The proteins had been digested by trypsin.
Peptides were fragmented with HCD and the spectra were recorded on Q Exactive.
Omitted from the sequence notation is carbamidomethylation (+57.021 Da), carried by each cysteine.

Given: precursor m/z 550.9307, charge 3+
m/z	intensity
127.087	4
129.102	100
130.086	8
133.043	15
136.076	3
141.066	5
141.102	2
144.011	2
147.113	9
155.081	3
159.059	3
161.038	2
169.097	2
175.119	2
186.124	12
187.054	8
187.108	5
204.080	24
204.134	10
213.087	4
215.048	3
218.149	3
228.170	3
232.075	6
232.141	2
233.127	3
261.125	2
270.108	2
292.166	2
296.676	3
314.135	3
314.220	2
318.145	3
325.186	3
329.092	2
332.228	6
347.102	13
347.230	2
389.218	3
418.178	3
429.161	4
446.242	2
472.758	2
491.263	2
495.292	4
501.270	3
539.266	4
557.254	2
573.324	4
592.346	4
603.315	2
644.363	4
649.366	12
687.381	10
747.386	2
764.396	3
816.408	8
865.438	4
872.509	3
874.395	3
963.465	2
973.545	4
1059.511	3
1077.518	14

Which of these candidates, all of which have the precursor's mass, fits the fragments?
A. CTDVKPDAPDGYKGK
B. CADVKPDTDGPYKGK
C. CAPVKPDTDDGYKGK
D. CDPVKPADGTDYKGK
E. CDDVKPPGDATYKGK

Chosen: B (CADVKPDTDGPYKGK). Matching the b and y ions to the spectrum gives 5 for A, 15 for B, 5 for C, 4 for D and 4 for E.

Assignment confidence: confident
Labelled peaks:
129.102  y_1-H2O
130.086  y_1-NH3
133.043  a_1
136.076  immonium Y
147.113  y_1
186.124  y_2-H2O
187.108  y_2-NH3
204.080  a_2
204.134  y_2
232.075  b_2
270.108  internal DGP
296.676  y_5(2+)
314.135  internal PDT
314.220  y_3-H2O
318.145  internal GPY
325.186  y_6(2+)
329.092  b_3-H2O
332.228  y_3
347.102  b_3
389.218  internal PYK
429.161  internal PDTD
446.242  internal GPYK
495.292  y_4
539.266  y_10(2+)
592.346  y_5
603.315  y_11(2+)
649.366  y_6
764.396  y_7
865.438  y_8
1059.511  y_10-H2O
1077.518  y_10
Likely interfering peptide: VGKGDAPESLK (2+, m/z 550.80): y_3 347.230, y_5 573.324, y_6 644.363, y_8 816.408